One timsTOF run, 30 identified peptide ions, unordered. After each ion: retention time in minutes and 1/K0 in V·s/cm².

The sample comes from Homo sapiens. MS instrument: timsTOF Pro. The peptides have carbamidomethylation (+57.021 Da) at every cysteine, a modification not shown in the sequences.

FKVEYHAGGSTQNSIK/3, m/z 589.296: 30.0 min, 1/K0 0.817
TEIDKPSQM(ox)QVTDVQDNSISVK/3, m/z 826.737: 44.3 min, 1/K0 0.937
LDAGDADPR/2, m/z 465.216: 23.6 min, 1/K0 0.806
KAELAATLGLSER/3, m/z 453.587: 45.2 min, 1/K0 0.773
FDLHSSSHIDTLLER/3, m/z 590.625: 56.9 min, 1/K0 0.838
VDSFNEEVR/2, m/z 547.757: 32.5 min, 1/K0 0.862
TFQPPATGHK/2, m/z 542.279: 20.0 min, 1/K0 0.873
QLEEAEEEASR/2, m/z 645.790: 25.3 min, 1/K0 0.909
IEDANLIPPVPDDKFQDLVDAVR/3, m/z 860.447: 90.9 min, 1/K0 0.992
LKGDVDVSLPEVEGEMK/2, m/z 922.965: 60.1 min, 1/K0 1.112
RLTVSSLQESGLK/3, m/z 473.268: 41.1 min, 1/K0 0.796
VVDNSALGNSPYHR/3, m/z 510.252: 30.6 min, 1/K0 0.807
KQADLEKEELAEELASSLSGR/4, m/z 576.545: 65.7 min, 1/K0 0.884
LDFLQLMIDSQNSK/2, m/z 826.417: 93.1 min, 1/K0 1.041
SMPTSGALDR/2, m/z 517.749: 29.8 min, 1/K0 0.824
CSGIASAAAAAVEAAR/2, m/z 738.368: 59.1 min, 1/K0 0.995
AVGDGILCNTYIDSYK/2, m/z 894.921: 68.0 min, 1/K0 1.161
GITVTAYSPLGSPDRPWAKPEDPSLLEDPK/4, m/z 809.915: 73.0 min, 1/K0 1.002
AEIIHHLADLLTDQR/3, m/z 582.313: 66.7 min, 1/K0 0.833
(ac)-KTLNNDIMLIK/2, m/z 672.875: 66.1 min, 1/K0 0.977
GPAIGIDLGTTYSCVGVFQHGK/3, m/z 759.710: 73.8 min, 1/K0 0.994
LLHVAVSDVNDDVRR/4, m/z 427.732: 41.4 min, 1/K0 0.786
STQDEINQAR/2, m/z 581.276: 20.5 min, 1/K0 0.866
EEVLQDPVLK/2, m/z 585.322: 52.3 min, 1/K0 0.903
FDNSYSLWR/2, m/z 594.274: 57.7 min, 1/K0 0.890
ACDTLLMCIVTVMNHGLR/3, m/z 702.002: 102.7 min, 1/K0 0.950
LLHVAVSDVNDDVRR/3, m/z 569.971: 41.3 min, 1/K0 0.834
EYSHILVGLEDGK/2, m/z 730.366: 51.8 min, 1/K0 1.001
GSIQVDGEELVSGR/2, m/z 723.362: 52.4 min, 1/K0 0.972
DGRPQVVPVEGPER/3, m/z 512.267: 36.8 min, 1/K0 0.787